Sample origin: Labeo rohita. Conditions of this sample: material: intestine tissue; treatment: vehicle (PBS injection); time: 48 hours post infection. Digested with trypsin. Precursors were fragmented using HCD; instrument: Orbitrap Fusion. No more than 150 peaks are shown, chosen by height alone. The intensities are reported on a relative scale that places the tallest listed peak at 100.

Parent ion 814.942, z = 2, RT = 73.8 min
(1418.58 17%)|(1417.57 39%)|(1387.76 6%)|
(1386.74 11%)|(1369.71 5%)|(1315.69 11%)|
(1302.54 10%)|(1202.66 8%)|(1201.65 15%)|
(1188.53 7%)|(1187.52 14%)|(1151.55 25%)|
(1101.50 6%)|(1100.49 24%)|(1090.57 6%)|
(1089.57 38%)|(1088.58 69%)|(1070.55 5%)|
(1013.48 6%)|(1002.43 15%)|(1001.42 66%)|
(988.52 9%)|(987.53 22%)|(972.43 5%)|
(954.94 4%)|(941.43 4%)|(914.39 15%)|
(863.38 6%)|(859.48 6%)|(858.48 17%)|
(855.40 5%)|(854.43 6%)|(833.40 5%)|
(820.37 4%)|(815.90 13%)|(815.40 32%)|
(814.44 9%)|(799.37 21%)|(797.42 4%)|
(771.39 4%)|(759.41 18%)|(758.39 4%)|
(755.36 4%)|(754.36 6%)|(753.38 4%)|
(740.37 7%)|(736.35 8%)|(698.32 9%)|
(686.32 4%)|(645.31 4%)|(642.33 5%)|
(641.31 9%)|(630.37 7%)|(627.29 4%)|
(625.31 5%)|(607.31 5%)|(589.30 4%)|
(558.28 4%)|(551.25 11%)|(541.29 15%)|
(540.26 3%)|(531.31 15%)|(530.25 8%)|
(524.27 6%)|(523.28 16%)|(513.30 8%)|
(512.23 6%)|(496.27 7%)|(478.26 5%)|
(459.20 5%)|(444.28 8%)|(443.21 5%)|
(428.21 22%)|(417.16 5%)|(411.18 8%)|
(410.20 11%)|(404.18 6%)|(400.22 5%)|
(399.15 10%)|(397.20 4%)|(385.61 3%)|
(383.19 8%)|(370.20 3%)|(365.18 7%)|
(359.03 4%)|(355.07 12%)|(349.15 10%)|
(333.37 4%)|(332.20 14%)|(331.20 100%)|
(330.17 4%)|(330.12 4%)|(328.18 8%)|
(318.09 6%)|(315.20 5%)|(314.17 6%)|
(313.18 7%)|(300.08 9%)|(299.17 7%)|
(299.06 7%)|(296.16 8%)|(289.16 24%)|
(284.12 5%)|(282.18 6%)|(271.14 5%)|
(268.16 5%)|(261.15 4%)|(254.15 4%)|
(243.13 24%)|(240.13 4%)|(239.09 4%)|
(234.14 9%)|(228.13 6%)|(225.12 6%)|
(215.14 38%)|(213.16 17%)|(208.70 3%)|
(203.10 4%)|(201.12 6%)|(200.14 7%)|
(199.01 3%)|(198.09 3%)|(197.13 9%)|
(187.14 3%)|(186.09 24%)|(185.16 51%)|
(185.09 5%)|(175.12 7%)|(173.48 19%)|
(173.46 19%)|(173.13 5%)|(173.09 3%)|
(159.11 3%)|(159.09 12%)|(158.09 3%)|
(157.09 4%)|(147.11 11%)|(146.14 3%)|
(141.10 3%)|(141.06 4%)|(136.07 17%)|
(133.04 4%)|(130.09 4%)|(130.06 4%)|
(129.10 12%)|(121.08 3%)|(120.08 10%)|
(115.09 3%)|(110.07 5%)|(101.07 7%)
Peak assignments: 129.10 y1-H2O, 130.09 y1-NH3, 147.11 y1, 157.09 internal PS-CO, 158.09 internal AN-CO, 173.13 internal SI-CO, 185.09 internal PS, 186.09 internal AN, 200.14 internal NI-CO, 201.12 internal SI, 215.14 a2, 225.12 b2-H2O, 228.13 internal NI, 234.14 y2, 243.13 b2, 296.16 b3-H2O, 299.17 internal LAN, 313.18 y3-H2O, 314.17 b3, 330.17 internal TEV, 331.20 y3, 332.20 y3 M+1, 400.22 a4, 410.20 b4-H2O, 411.18 b4-NH3, 428.21 b4, 444.28 y4, 459.20 internal TEVE, 513.30 y5-H2O, 523.28 b5-H2O, 524.27 b5-NH3, 531.31 y5, 541.29 b5, 625.31 b6-NH3, 630.37 y6, 642.33 b6, 753.38 b7-H2O, 754.36 b7-NH3, 759.41 y7, 771.39 b7, 858.48 y8, 859.48 y8 M+1, 987.53 y9, 988.52 y9 M+1, 1070.55 y10-H2O, 1088.58 y10, 1089.57 y10 M+1, 1090.57 y10 M+2, 1201.65 y11, 1315.69 y12, 1369.71 y13-NH3, 1386.74 y13, 1387.76 y13 M+1
Peptide call: ELANITEVEVSIPSK
Assignment confidence: 0.99
Runners-up: -
Modified residues: none
Molecular formula: C71H121N17O26
Monoisotopic mass: 1627.8669 Da
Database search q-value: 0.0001
Source protein: Vigilin (ROHU_033990, A0A498LCI4)
Protein positions: 575-589
Protein's organism: Labeo rohita
Precursor neutral mass: 1627.869 Da
Looks chimeric with: LVDDSVSDTFFDNR, charge 2, m/z 815.38; its peaks: 175.12 y1, 213.16 b2, 289.16 y2, 328.18 b3, 404.18 y3, 551.25 y4, 698.32 y5, 799.37 y6, 914.39 y7, 1001.42 y8, 1100.49 y9, 1187.52 y10, 1417.57 y12